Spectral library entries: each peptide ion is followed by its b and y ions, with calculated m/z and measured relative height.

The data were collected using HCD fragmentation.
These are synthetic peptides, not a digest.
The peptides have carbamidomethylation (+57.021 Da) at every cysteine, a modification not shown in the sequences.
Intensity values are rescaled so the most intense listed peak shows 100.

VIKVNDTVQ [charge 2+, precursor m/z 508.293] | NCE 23
BEGIN PEAKS
> 147.0764 = 100 [y1]
> 213.1598 = 13 [b2]
> 246.1448 = 15 [y2]
> 341.2547 = 2 [b3]
> 385.7240 = 7 [b7++]
> 440.3231 = 6 [b4]
> 554.3661 = 5 [b5]
> 576.2624 = 3 [y5]
> 669.3930 = 5 [b6]
> 675.3308 = 5 [y6]
> 770.4407 = 24 [b7]
> 803.4258 = 37 [y7]
> 869.5091 = 66 [b8]
> 916.5098 = 8 [y8]
END PEAKS

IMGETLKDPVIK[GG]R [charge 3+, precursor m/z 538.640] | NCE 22
BEGIN PEAKS
> 175.1190 = 1 [y1]
> 245.1318 = 12 [b2]
> 363.7347 = 9 [y5++]
> 417.2568 = 3 [y2]
> 485.2956 = 1 [y7++]
> 493.2548 = 2 [b9++]
> 530.3409 = 9 [y3]
> 541.8376 = 1 [y8++]
> 542.7890 = 2 [b10++]
> 592.3615 = 6 [y9++]
> 645.3276 = 1 [b6]
> 656.8828 = 3 [y10++]
> 685.3936 = 100 [y11++]
> 726.4621 = 5 [y5]
> 750.9138 = 35 [y12++]
> 841.4890 = 2 [y6]
END PEAKS

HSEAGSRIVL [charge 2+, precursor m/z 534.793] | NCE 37
BEGIN PEAKS
> 132.1019 = 3 [y1]
> 225.0982 = 100 [b2]
> 354.1408 = 24 [b3]
> 363.1699 = 10 [b7++]
> 419.7119 = 5 [b8++]
> 425.1779 = 2 [b4]
> 469.2462 = 5 [b9++]
> 644.4090 = 18 [y6]
> 715.4461 = 59 [y7]
> 844.4887 = 93 [y8]
> 931.5208 = 5 [y9]
END PEAKS

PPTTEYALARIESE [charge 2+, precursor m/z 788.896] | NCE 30
BEGIN PEAKS
> 235.0925 = 17 [y2]
> 296.1605 = 33 [b3]
> 526.2507 = 33 [b5]
> 671.8537 = 50 [b12++]
> 704.3574 = 33 [y6]
> 715.3698 = 17 [b13++]
> 740.3699 = 100 [y13++]
> 817.4414 = 33 [y7]
> 888.4785 = 67 [y8]
> 1051.5419 = 67 [y9]
> 1180.5845 = 33 [y10]
> 1281.6321 = 50 [y11]
> 1382.6798 = 50 [y12]
> 1479.7325 = 33 [y13]
END PEAKS

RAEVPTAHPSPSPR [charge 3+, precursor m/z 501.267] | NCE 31
BEGIN PEAKS
> 175.1190 = 1 [y1]
> 228.6319 = 3 [y4++]
> 320.6743 = 16 [y6++]
> 357.1881 = 1 [b3]
> 389.2037 = 8 [y7++]
> 431.7301 = 22 [b8++]
> 456.2565 = 23 [y4]
> 523.7725 = 5 [y10++]
> 543.2885 = 9 [y5]
> 615.8149 = 3 [b12++]
> 640.3413 = 100 [y6]
> 654.3569 = 6 [b6]
> 673.3466 = 1 [y13++]
> 725.3940 = 61 [b7]
> 777.4002 = 4 [y7]
> 862.4530 = 17 [b8]
END PEAKS

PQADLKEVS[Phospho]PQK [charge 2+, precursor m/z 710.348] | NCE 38
BEGIN PEAKS
> 147.1128 = 29 [y1]
> 226.1186 = 100 [b2]
> 297.1557 = 21 [b3]
> 372.2242 = 37 [y3]
> 412.1827 = 32 [b4]
> 441.2400 = 27 [b8++]
> 525.2667 = 13 [b5]
END PEAKS